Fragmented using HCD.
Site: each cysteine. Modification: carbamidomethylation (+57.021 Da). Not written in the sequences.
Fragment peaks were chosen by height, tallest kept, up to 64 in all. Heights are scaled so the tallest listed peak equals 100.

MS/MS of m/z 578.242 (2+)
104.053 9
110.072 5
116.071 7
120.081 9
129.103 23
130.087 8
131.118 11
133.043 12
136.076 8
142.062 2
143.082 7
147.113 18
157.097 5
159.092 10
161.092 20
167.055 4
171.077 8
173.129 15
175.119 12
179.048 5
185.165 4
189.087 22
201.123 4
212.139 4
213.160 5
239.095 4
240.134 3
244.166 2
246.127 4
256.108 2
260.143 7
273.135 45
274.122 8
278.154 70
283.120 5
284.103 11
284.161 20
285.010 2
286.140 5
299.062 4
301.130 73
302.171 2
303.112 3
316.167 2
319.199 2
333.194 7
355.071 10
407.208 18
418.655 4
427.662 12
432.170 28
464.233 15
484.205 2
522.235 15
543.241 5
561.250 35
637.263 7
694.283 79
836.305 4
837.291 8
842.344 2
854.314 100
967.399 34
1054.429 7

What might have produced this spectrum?
- TSLCGDDTMR	very high, 99%

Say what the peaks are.
175.119 y1, 407.208 y3, 522.235 y4, 637.263 y5, 694.283 y6, 854.314 y7, 427.662 y7^2, 967.399 y8, 484.205 y8^2, 1054.429 y9, 189.087 b2, 302.171 b3, 836.305 y7-18, 837.291 y7-17, 418.655 y7-18^2, 171.077 b2-18, 284.161 b3-18, 161.092 a2, 173.129 SL-28 internal, 201.123 SL internal, 246.127 LC-28 internal, 274.122 LC internal, 104.053 imm M, 133.043 imm C(cam)

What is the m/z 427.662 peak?
The ion y7^2 accounts for m/z 427.662: the last 7 residues (CGDDTMR), charge 2+.

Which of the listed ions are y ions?
y1, y3, y4, y5, y6, y7, y8 and y9.